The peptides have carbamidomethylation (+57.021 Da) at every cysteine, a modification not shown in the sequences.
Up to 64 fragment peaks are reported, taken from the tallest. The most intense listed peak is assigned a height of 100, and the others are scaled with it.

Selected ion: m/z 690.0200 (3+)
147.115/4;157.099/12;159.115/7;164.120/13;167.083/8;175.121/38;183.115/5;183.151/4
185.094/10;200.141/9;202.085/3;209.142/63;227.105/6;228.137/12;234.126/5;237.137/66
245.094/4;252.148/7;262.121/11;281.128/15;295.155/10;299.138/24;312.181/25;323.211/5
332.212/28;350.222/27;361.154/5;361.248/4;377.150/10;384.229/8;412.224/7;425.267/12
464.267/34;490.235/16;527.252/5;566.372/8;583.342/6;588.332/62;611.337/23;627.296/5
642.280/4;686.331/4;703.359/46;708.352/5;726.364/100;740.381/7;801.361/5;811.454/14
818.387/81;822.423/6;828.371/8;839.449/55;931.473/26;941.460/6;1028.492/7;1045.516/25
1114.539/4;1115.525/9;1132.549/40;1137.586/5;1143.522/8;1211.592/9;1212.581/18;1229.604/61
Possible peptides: {"HVINFDLPSNIDDYIHR": 0.90}
Monoisotopic mass: 2067.0174 Da
Bonds covered: 15 of 16
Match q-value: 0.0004
Protein: RNA helicase (PF3D7_0810600, Q8IAU1)
Precursor neutral mass: 2067.038 Da
Order not shown by the fragments: H1-V2
Identified fragments: PS-CO internal (157.099), PS-H2O internal (167.083), y1 (175.121), PS internal (185.094), IN-CO internal (200.141), SN internal (202.085), a2 (209.142), IN internal (228.137), NF-CO internal (234.126), b2 (237.137), NF internal (262.121), PSN-H2O internal (281.128), y2-NH3 (295.155), PSN internal (299.138), y2 (312.181), b3-H2O (332.212), b3 (350.222), NFD internal (377.150), LPSN internal (412.224), y3 (425.267), b4 (464.267), INFD internal (490.235), PSNID internal (527.252), a5 (583.342), y4 (588.332), b5 (611.337), PSNIDD internal (642.280), y5-NH3 (686.331), y5 (703.359), b6-H2O (708.352), b6 (726.364), y6-NH3 (801.361), a7 (811.454), y6 (818.387), b7-NH3 (822.423), b7 (839.449), y7 (931.473), y8-NH3 (1028.492), y8 (1045.516), y9-H2O (1114.539), y9-NH3 (1115.525), y9 (1132.549), b10 (1137.586), y10-H2O (1211.592), y10-NH3 (1212.581), y10 (1229.604)

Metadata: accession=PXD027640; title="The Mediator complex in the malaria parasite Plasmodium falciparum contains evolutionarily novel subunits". Material from Plasmodium falciparum 3D7 was analysed. The digest was prepared with trypsin. Data were collected on Q Exactive.